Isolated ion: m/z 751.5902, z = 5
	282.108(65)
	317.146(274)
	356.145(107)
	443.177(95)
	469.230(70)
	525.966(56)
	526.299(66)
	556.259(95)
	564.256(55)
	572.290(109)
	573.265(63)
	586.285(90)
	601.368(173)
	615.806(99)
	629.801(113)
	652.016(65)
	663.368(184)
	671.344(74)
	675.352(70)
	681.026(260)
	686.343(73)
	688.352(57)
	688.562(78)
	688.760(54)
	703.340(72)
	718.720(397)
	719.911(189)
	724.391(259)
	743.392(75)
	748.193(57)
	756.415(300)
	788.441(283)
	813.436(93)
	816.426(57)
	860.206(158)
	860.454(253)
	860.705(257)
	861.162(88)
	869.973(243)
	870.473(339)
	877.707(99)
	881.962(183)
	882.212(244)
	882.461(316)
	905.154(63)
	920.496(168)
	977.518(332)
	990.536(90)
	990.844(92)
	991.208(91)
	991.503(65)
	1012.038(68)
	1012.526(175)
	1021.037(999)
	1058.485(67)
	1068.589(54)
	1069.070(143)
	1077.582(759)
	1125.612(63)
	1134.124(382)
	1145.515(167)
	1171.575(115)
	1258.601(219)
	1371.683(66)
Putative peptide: TQSPEELKEMGSGIILSNTYHLWLRPGDELIAR (0.90)
Theoretical neutral mass: 3752.9196 Da; Mass error: -1.3 ppm; Explained intensity: 60%; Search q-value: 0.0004; From protein: Queuine tRNA-ribosyltransferase (tgt, Q04IB3); Position in protein: 47-79; Neutral mass: 3752.915 Da; Residues whose order the peaks leave open: T1-S3, P4-L7, K8-I14, W23-R25, P26-D28, E29-R33
Annotated peaks: {"601.368": "y5", "870.473": "y8", "663.368": "y11^2", "719.911": "y12^2", "788.441": "y13^2", "525.966": "y13^3", "869.973": "y14^2", "920.496": "y15^2", "977.518": "y16^2", "652.016": "y16^3", "1021.037": "y17^2", "681.026": "y17^3", "1077.582": "y18^2", "718.720": "y18^3", "1134.124": "y19^2", "756.415": "y19^3", "990.536": "y26^3", "317.146": "b3", "1012.038": "y17-H2O^2", "1012.526": "y17-NH3^2", "1069.070": "y18-NH3^2", "1125.612": "y19-NH3^2", "748.193": "precursor-NH3^5", "356.145": "int PEE", "443.177": "int SPEE", "469.230": "int PEEL", "526.299": "y13^3 M+1"}

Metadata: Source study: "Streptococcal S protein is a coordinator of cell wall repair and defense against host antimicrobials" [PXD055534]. The analysed material came from Streptococcus pneumoniae D39. Sample details: strain: D39; material: cell lysate; medium: C+Y medium; time: exponential phase (OD600 0.2); extract: GFP-Trap pull-down. Proteins were cut into peptides with trypsin. Data were collected on Orbitrap Exploris 480.